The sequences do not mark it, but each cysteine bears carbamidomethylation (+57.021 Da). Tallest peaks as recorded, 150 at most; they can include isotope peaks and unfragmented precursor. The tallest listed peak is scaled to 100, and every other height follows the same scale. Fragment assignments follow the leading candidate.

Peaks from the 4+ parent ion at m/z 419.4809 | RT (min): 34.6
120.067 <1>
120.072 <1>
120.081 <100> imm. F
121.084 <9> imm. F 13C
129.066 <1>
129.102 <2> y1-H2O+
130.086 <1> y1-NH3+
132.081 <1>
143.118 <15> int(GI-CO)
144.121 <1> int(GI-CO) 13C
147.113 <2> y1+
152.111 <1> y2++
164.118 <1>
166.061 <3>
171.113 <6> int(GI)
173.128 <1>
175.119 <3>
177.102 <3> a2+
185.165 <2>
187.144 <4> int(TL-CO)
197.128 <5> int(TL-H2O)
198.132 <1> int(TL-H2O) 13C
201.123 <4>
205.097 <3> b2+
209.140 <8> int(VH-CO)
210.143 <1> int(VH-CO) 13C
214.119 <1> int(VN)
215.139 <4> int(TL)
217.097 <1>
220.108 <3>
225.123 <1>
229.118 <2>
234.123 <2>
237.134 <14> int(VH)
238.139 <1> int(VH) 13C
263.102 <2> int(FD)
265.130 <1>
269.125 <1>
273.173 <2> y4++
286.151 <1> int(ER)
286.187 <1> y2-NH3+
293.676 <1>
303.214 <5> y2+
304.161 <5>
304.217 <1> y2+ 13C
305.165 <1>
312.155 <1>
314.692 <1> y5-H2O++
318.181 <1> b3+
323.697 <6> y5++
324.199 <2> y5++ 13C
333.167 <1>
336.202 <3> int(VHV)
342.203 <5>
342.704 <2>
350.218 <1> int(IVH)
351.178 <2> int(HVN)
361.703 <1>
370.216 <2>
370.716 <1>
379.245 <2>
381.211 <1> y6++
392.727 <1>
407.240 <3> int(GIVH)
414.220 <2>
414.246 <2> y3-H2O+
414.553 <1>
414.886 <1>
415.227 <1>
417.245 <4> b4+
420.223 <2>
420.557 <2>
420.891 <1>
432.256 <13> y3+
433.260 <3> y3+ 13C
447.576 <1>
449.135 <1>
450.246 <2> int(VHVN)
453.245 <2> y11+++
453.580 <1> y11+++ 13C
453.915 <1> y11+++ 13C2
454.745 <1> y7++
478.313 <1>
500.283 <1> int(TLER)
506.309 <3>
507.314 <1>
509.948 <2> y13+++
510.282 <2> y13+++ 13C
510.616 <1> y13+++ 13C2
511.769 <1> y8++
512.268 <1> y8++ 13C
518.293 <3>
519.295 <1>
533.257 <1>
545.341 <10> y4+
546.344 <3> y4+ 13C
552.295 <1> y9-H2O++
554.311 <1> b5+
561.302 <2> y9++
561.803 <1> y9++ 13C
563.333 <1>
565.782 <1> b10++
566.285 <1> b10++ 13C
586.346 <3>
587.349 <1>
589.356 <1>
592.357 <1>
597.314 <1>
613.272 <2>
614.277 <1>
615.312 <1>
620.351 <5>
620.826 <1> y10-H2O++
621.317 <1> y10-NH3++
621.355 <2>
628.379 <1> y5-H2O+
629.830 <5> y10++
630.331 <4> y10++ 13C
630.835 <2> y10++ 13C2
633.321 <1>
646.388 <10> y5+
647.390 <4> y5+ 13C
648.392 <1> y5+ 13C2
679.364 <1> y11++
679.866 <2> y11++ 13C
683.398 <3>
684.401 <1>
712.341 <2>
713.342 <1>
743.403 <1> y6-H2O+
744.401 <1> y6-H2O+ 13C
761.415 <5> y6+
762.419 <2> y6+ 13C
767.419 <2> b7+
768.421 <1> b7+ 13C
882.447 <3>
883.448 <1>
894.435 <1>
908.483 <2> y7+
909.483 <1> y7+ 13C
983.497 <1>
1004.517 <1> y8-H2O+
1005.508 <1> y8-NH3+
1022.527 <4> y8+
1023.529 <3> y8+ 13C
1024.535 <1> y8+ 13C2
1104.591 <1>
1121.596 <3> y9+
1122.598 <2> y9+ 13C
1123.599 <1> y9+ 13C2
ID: FGIVHVNFDTLERK - 99%
PTMs: none
Theoretical neutral mass: 1673.8889 Da
Error: +3.3 ppm
Share of listed intensity explained: 77%
Backbone bonds with an ion: 13 of 13
Protein's organism: Acetivibrio thermocellus
Stretches of unproven order: none

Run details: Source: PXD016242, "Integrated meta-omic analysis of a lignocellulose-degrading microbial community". The enzyme used for digestion was trypsin. Setup: Q Exactive, HCD.